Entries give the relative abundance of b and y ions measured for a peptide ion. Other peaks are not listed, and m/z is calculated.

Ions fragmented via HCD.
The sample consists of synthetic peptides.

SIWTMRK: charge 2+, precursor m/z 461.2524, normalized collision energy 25
147.113 = 22.27 = y1
201.123 = 22.96 = b2
361.194 = 74.71 = y5++
387.203 = 2.34 = b3
417.736 = 4.34 = y6++
434.254 = 9.56 = y3
535.302 = 27.27 = y4
721.381 = 100.00 = y5

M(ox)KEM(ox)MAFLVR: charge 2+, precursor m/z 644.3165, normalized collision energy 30
175.119 = 48.58 = y1
274.187 = 15.61 = y2
276.138 = 51.51 = b2
387.271 = 22.33 = y3
405.180 = 30.96 = b3
534.340 = 28.86 = y4
552.216 = 5.45 = b4
570.799 = 49.29 = y9++
605.377 = 47.78 = y5
736.417 = 46.46 = y6
883.453 = 53.22 = y7
1012.495 = 100.00 = y8
1014.446 = 4.88 = b8
1113.514 = 3.92 = b9
1140.590 = 10.75 = y9

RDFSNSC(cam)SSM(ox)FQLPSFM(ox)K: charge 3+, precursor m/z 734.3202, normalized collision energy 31
147.113 = 30.64 = y1
272.135 = 4.65 = b2
294.148 = 16.88 = y2
313.154 = 11.05 = y5++
354.159 = 12.40 = b6++
419.204 = 7.28 = b3
441.217 = 12.59 = y3
506.236 = 5.55 = b4
528.249 = 11.54 = y4
580.778 = 3.44 = y9++
620.279 = 21.29 = b5
625.301 = 100.00 = y5
707.311 = 26.56 = b6
738.385 = 25.68 = y6
866.444 = 10.09 = y7
867.341 = 15.94 = b7
954.373 = 13.44 = b8
1013.512 = 11.82 = y8
1041.405 = 13.27 = b9
1188.441 = 14.92 = b10

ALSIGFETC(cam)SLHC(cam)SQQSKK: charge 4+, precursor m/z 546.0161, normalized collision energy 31
147.113 = 10.14 = y1
185.128 = 31.86 = b2
272.160 = 15.11 = b3
275.208 = 1.86 = y2
362.240 = 4.56 = y3
442.266 = 1.12 = b5
490.298 = 5.69 = y4
501.743 = 7.62 = y8++
558.285 = 1.87 = y9++
580.599 = 3.77 = y14+++
599.607 = 3.12 = y15+++
601.801 = 16.91 = y10++
637.301 = 1.86 = y16+++
681.816 = 21.00 = y11++
705.389 = 8.76 = y6
732.340 = 50.00 = y12++
796.861 = 45.31 = y13++
865.420 = 12.45 = y7
870.396 = 12.26 = y14++
898.906 = 100.00 = y15++
979.455 = 1.69 = b9
1002.479 = 8.95 = y8
1202.595 = 1.56 = y10

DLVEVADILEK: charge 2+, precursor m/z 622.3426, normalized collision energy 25
147.113 = 3.57 = y1
229.118 = 91.36 = b2
276.155 = 5.68 = y2
328.187 = 35.35 = b3
389.239 = 5.76 = y3
394.232 = 0.76 = y7++
457.229 = 23.23 = b4
458.753 = 1.10 = y8++
502.324 = 3.96 = y4
508.287 = 29.81 = y9++
556.298 = 9.51 = b5
564.829 = 0.47 = y10++
617.350 = 11.98 = y5
627.335 = 4.13 = b6
688.388 = 46.14 = y6
742.362 = 1.72 = b7
787.456 = 52.05 = y7
855.446 = 2.60 = b8
916.499 = 100.00 = y8
968.530 = 1.63 = b9
1015.567 = 40.36 = y9
1097.573 = 0.76 = b10

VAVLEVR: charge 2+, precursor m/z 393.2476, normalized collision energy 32
171.113 = 57.28 = b2
175.119 = 33.47 = y1
258.661 = 1.81 = y4++
270.181 = 5.67 = b3
274.187 = 27.98 = y2
308.195 = 1.18 = y5++
403.230 = 39.48 = y3
512.308 = 0.48 = b5
516.314 = 89.65 = y4
615.382 = 100.00 = y5
686.420 = 68.70 = y6

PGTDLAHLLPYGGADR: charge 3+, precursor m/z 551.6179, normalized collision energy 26
155.081 = 2.93 = b2
175.119 = 4.35 = y1
256.129 = 0.63 = b3
346.672 = 40.16 = b7++
368.175 = 42.29 = y7++
371.156 = 3.59 = b4
403.214 = 66.99 = b8++
418.204 = 1.81 = y4
424.717 = 5.25 = y8++
459.756 = 29.83 = b9++
475.226 = 12.52 = y5
484.240 = 0.98 = b5
508.282 = 2.29 = b10++
549.788 = 3.67 = y10++
555.277 = 3.96 = b6
585.307 = 0.61 = y11++
589.814 = 0.68 = b11++
638.289 = 9.97 = y6
641.849 = 2.93 = y12++
692.336 = 15.19 = b7
699.362 = 1.66 = y13++
735.342 = 100.00 = y7
749.886 = 6.03 = y14++
778.397 = 15.61 = y15++
805.420 = 12.96 = b8
848.426 = 13.51 = y8
918.504 = 16.36 = b9
961.510 = 4.73 = y9
1098.569 = 0.39 = y10

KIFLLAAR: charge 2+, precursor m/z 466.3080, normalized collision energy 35
175.119 = 8.21 = y1
242.186 = 5.16 = b2
246.156 = 1.57 = y2
317.193 = 6.03 = y3
389.255 = 1.59 = b3
430.277 = 16.36 = y4
502.339 = 0.89 = b4
543.361 = 20.03 = y5
615.423 = 0.45 = b5
686.460 = 0.31 = b6
690.430 = 100.00 = y6
803.514 = 34.38 = y7

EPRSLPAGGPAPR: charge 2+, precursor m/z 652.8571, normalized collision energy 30
175.119 = 1.06 = y1
272.172 = 0.63 = y2
361.701 = 0.50 = y8++
383.204 = 0.53 = b3
433.230 = 0.23 = b9++
440.262 = 0.21 = y4
497.283 = 0.14 = y5
539.809 = 1.29 = y11++
554.305 = 0.58 = y6
583.320 = 0.16 = b5
588.336 = 100.00 = y12++
625.342 = 0.24 = y7
722.394 = 4.88 = y8
835.478 = 0.73 = y9
865.453 = 0.68 = b9
922.510 = 2.06 = y10
1033.542 = 1.24 = b11
1130.595 = 0.18 = b12

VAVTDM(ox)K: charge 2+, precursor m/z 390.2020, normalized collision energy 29
147.113 = 91.21 = y1
171.113 = 100.00 = b2
294.148 = 55.81 = y2
409.175 = 24.84 = y3
510.223 = 68.26 = y4
609.291 = 84.08 = y5
633.291 = 33.47 = b6
680.328 = 63.82 = y6